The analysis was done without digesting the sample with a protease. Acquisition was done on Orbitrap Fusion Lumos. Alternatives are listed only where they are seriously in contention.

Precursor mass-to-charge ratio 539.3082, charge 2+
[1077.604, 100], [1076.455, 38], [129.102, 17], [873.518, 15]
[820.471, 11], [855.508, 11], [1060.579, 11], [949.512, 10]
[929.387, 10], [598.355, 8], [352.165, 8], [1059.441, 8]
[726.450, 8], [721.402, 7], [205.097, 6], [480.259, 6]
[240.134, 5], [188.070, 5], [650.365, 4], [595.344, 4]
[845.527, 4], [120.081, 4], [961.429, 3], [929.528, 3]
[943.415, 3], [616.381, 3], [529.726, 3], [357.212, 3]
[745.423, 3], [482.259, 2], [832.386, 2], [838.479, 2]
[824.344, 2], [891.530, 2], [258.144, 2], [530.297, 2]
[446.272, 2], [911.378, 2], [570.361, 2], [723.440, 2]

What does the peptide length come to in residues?
Number of residues: 9.

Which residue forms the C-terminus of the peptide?
It is tryptophan (W).

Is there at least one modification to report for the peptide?
No reportable modification.

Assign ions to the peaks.
205.097 = y1+ | 352.165 = y2+ | 480.259 = y3+ | 650.365 = y5+ | 721.402 = y6+ | 820.471 = y7+ | 949.512 = y8+ | 258.144 = b2+ | 357.212 = b3+ | 598.355 = b6+ | 726.450 = b7+ | 873.518 = b8+ | 240.134 = b2-H2O+ | 855.508 = b8-H2O+ | 570.361 = a6+ | 845.527 = a8+ | 530.297 = parent-H2O++ | 1077.604 = parent+ | 446.272 = GIKF internal | 120.081 = Imm-F

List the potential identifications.
KEVAGIKFW
Conf.: 99%
Could also be: n/a